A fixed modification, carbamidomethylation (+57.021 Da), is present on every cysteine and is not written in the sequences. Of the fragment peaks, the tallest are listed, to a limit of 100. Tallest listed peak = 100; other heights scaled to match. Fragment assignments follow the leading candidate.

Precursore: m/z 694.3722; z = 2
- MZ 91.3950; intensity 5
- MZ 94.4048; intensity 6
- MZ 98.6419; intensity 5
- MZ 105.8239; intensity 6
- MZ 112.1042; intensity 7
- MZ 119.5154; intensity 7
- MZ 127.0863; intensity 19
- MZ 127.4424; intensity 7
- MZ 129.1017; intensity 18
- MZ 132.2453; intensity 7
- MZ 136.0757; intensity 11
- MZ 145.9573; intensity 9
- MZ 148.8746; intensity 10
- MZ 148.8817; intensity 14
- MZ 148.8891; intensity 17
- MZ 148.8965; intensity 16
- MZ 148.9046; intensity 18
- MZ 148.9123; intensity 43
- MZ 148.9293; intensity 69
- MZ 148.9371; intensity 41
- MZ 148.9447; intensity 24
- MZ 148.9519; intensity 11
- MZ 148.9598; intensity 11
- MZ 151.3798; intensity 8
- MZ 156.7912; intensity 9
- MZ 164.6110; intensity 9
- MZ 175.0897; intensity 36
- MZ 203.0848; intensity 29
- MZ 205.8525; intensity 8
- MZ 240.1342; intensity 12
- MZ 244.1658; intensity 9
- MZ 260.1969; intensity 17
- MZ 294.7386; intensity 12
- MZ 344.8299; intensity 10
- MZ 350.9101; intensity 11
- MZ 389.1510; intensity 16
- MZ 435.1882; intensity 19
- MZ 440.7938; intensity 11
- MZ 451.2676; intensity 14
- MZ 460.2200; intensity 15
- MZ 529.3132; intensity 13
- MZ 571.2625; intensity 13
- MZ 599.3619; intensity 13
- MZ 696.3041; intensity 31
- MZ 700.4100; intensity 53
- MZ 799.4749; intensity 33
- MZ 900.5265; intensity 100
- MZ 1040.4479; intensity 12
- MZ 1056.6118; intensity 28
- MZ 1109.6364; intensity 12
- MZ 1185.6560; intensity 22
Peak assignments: 244.1658 y_2 +PK; 599.3619 y_5 +AQR; 700.4100 y_6 +T; 799.4749 y_7 +V; 900.5265 y_8 +T; 1056.6118 y_10 +GV; 1185.6560 y_11 +E; 203.0848 b_2 +AM; 389.1510 b_4 +EG; 129.1017 y_1-H2O; 175.0897 a_2
Matches: {"AMEGVTVTAQRPK": "99%"}
Chemical formula: C58H102N18O19S
Monoisotopic mass: 1386.7289 Da
Neutral mass: 1386.730 Da
Order taken from the database: A1-M2, A9-R11, P12-K13

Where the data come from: The sample was prepared from Prevotella intermedia ATCC 25611 = DSM 20706. Protease for the digest: trypsin. The spectra were recorded on Orbitrap Fusion Lumos.